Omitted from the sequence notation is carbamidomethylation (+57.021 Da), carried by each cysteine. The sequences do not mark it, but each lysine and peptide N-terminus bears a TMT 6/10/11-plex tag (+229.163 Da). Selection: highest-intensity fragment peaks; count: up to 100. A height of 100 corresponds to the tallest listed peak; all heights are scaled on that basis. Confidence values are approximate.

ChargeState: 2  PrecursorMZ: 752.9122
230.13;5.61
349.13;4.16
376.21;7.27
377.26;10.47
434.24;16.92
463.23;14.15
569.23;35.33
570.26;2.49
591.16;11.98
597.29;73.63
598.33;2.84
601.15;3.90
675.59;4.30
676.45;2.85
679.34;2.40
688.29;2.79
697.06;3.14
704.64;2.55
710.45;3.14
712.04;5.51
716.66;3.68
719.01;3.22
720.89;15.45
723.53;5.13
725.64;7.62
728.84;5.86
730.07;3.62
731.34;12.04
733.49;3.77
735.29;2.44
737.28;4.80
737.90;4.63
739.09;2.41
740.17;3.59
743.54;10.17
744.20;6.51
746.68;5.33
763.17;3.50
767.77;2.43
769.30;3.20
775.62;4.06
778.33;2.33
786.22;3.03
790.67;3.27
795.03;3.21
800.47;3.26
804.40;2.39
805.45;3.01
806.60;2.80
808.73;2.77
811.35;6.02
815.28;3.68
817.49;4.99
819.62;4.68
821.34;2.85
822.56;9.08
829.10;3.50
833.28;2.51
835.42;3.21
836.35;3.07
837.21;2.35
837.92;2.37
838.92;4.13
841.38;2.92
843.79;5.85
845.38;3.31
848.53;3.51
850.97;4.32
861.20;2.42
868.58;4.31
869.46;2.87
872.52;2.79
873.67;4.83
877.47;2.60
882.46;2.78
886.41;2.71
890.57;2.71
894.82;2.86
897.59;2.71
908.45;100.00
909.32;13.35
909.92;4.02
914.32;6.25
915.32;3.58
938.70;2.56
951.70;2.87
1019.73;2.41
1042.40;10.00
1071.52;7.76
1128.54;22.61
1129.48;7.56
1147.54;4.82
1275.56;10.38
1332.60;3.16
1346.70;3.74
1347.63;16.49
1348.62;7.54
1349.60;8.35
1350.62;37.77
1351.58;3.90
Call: FGYPGYQSK (prob. 0.99)
Modifications: only the fixed ones
Molecular formula: C66[13C]8H107N13[15N]2O18
Cleavages seen: 7 of 8
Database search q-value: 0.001
Protein: Metalloproteinase inhibitor 3 (TIMP3, P35625)
Position in protein: 172-180
Taxon: Homo sapiens
Specificity: one end was not made by the enzyme
Order not shown by the fragments: G5-Y6
Marked peaks: {"908.45": "y6", "597.29": "b3", "569.23": "a3", "1128.54": "y8", "434.24": "b2", "463.23": "y2", "909.32": "y6 isotope", "591.16": "y3", "377.26": "b1", "1042.40": "b7", "1071.52": "y7", "376.21": "y1", "914.32": "b6", "811.35": "y5", "349.13": "a1", "915.32": "b6 isotope", "598.33": "b3 isotope", "886.41": "a6"}

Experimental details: Species sampled: Homo sapiens. Digested with trypsin. Setup: Orbitrap Fusion, CID. Fragments were measured at unit resolution, so match them within 0.5 m/z.